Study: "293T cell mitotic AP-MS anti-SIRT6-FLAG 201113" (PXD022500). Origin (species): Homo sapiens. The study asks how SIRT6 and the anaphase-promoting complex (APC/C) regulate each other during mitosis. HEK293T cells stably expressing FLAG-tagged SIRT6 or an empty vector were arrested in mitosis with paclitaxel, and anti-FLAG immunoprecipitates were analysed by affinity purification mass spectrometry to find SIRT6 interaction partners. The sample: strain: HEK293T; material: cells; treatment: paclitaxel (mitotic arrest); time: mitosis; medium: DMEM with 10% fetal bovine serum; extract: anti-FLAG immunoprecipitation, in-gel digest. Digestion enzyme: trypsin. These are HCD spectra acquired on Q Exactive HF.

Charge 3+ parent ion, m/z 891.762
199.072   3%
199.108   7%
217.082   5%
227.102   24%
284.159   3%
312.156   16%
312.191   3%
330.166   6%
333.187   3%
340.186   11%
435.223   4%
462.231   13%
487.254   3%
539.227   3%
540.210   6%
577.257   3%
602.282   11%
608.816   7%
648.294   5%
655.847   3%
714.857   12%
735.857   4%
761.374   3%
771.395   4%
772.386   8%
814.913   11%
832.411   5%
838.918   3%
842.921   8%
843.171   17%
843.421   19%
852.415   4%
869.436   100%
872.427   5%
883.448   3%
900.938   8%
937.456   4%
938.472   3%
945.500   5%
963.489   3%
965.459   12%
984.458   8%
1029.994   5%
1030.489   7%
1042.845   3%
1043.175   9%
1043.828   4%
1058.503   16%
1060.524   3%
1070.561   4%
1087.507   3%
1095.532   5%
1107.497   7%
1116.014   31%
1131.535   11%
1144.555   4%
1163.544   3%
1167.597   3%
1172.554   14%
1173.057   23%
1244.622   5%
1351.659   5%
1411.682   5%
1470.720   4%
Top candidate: DTILDWED(+57.02)SLPDRDLALADEASR 0.40 or DTILDWE(+57.02)DSLPDRDLALADEASR 0.30 or something else 0.30
Identified fragments (best match):
199.072   3% [b2-H2O]
199.108   7% [n/a]
217.082   5% [b2]
227.102   24% [n/a]
284.159   3% [n/a]
312.156   16% [b3-H2O]
312.191   3% [n/a]
330.166   6% [b3]
333.187   3% [y3]
340.186   11% [n/a]
435.223   4% [n/a]
462.231   13% [y4]
487.254   3% [n/a]
539.227   3% [n/a]
540.210   6% [n/a]
577.257   3% [y5]
602.282   11% [n/a]
608.816   7% [y11^2]
648.294   5% [y6]
655.847   3% [n/a]
714.857   12% [y13^2]
735.857   4% [n/a]
761.374   3% [y7]
771.395   4% [y14^2]
772.386   8% [n/a]
814.913   11% [y15^2]
832.411   5% [y8]
838.918   3% [n/a]
842.921   8% [n/a]
843.171   17% [n/a]
843.421   19% [n/a]
852.415   4% [n/a]
869.436   100% [n/a]
872.427   5% [n/a]
883.448   3% [n/a]
900.938   8% [y16^2]
937.456   4% [n/a]
938.472   3% [n/a]
945.500   5% [y9]
963.489   3% [n/a]
965.459   12% [y17^2]
984.458   8% [n/a]
1029.994   5% [n/a]
1030.489   7% [n/a]
1042.845   3% [n/a]
1043.175   9% [n/a]
1043.828   4% [n/a]
1058.503   16% [y18^2]
1060.524   3% [y10]
1070.561   4% [n/a]
1087.507   3% [n/a]
1095.532   5% [n/a]
1107.497   7% [y19-NH3^2]
1116.014   31% [y19^2]
1131.535   11% [n/a]
1144.555   4% [n/a]
1163.544   3% [y20-H2O^2]
1167.597   3% [n/a]
1172.554   14% [y20^2]
1173.057   23% [y20^2 iso1]
1244.622   5% [n/a]
1351.659   5% [n/a]
1411.682   5% [y13-NH3]
1470.720   4% [n/a]